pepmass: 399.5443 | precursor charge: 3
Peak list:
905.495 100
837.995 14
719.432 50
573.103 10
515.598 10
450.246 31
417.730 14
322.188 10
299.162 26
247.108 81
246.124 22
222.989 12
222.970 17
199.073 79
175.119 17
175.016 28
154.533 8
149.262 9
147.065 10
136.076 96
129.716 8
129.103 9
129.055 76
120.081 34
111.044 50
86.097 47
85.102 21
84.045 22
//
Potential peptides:
- QYADRLGAFR (confidence 0.99)
Mods: none | Elemental formula: C53H81N17O15 | Explained intensity: 46% | Cleavages seen: 6 of 9 | Species: Nitrososphaera viennensis | Neutral mass: 1195.611 Da | Residues whose order the peaks leave open: Q1-Y2, R5-L6, G7-A8
Fragment annotation: y1 = 175.119; y2 = 322.188; y4 = 450.246; y6 = 719.432; y7²⁺ = 417.730; y8 = 905.495; imm(Q-NH3) = 84.045; imm(L/I) = 86.097; imm(F) = 120.081; imm(Y) = 136.076

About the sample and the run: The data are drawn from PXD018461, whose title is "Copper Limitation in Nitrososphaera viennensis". The sample derives from Nitrososphaera viennensis EN76. Sample conditions: strain: EN76; material: cells; treatment: copper limitation (TETA chelator); time: 13 days; extract: TRIzol protein extract. Protease: trypsin. Instrument of acquisition: Q Exactive Plus. Note that fragments of known charge are reported as if singly charged.